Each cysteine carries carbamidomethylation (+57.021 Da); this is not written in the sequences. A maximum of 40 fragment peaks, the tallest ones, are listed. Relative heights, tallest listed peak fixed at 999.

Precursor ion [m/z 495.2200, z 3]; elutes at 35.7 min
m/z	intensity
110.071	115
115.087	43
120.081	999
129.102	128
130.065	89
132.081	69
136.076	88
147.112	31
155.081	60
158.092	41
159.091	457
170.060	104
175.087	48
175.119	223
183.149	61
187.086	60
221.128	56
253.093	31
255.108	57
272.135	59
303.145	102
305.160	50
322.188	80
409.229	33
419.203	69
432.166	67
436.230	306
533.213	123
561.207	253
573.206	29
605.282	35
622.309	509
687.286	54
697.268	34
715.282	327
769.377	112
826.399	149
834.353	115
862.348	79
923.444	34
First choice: DRCEPGFWNFR
How sure: 90%
Elemental formula: C66H90N20O18S; Cleavages seen: 9 of 10; Precursor neutral mass: 1482.638 Da
Fragment assignments:
110.071	115	?
115.087	43	?
120.081	999	imm. F
129.102	128	?
130.065	89	?
132.081	69	?
136.076	88	?
147.112	31	?
155.081	60	int(PG)
158.092	41	y1-17
159.091	457	imm. W
170.060	104	?
175.087	48	?
175.119	223	y1
183.149	61	?
187.086	60	?
221.128	56	?
253.093	31	?
255.108	57	b2-17
272.135	59	b2
303.145	102	y4-17^2
305.160	50	y2-17
322.188	80	y2
409.229	33	?
419.203	69	y3-17
432.166	67	b3
436.230	306	y3
533.213	123	a4
561.207	253	b4
573.206	29	?
605.282	35	y4-17
622.309	509	y4
687.286	54	a6
697.268	34	b6-18
715.282	327	b6
769.377	112	y5
826.399	149	y6
834.353	115	a7
862.348	79	b7
923.444	34	y7

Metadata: Species sampled: Homo sapiens. Conditions of this sample: material: urine; clinical group: healthy; extract: protein fraction (ultrafiltration retentate, digested); fraction: fraction 7-9; method: LC-MS/MS, Q Exactive. Which fragmentation method? HCD.